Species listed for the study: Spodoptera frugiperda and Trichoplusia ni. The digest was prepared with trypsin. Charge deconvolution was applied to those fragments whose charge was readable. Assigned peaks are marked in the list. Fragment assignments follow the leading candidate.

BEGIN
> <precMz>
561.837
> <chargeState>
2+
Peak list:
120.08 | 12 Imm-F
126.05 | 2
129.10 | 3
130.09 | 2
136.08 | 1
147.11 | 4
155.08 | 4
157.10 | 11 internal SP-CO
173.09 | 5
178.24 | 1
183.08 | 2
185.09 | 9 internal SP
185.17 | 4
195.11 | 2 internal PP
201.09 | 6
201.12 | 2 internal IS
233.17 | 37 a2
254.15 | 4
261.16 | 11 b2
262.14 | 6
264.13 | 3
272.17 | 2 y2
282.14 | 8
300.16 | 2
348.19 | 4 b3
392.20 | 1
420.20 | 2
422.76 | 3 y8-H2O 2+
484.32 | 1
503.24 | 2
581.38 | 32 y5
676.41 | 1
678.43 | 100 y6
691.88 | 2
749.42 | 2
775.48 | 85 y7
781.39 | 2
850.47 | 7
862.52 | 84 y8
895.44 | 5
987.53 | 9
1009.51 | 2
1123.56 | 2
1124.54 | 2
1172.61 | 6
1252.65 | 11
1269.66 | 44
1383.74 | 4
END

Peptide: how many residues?
10 amino acid residues.

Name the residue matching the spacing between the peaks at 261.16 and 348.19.
Observed 87.03, residue mass 87.03, matched to serine (S).

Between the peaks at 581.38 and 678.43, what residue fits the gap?
The distance between the peaks is 97.05, which fits the residue mass of proline (P), 97.05.

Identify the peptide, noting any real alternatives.
FISPPPLVPR
Conf.: firm, 99%
Alternative assignments: n/a

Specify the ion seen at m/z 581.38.
m/z 581.38 is identified as y5, representing the last 5 residues (PLVPR), charge 1+.

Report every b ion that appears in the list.
b2 and b3.